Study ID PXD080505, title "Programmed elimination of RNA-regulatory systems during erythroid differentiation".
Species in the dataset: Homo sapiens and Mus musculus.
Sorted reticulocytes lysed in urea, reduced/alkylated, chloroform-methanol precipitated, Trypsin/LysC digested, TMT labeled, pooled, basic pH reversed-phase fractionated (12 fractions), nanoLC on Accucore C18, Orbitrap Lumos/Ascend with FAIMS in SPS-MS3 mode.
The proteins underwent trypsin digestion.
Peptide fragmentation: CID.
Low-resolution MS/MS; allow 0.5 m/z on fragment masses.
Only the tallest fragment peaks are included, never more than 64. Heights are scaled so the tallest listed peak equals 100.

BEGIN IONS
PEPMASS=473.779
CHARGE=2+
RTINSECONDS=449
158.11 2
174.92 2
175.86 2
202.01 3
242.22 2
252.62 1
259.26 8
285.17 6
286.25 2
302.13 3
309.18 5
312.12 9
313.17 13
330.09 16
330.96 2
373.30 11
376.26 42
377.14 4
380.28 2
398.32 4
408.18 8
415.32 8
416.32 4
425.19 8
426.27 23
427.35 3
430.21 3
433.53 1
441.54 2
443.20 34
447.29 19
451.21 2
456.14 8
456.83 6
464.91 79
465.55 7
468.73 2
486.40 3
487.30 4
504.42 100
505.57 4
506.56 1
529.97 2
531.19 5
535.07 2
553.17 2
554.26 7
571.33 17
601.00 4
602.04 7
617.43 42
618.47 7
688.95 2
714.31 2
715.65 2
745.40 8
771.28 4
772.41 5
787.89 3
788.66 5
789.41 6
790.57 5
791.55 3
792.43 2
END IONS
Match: SNGAIQK(tmt)
Estimated probability: 0.99
Runners-up: none
Modifications: a TMT 6/10/11-plex tag on K7; Elemental formula: C37[13C]4H72N11[15N]O13; Monoisotopic mass: 945.5446 Da; Intensity explained: 73%; Bonds covered: 5 of 6; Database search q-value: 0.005; Residues whose order the peaks leave open: S1-N2
Matched peaks: 202.01 (b(2)) | 259.26 (b(3)) | 302.13 (a(4)) | 312.12 (b(4)-H2O) | 313.17 (b(4)-NH3) | 330.09 (b(4)) | 373.30 (y(5) 2+) | 376.26 (y(1)) | 377.14 (y(1) isotope) | 425.19 (b(5)-H2O) | 426.27 (b(5)-NH3) | 427.35 (b(5)-NH3 isotope) | 443.20 (b(5)) | 464.91 (parent-H2O 2+) | 486.40 (y(2)-H2O) | 487.30 (y(2)-NH3) | 504.42 (y(2)) | 505.57 (y(2) isotope) | 554.26 (b(6)-NH3) | 571.33 (b(6)) | 617.43 (y(3)) | 618.47 (y(3) isotope) | 745.40 (y(5))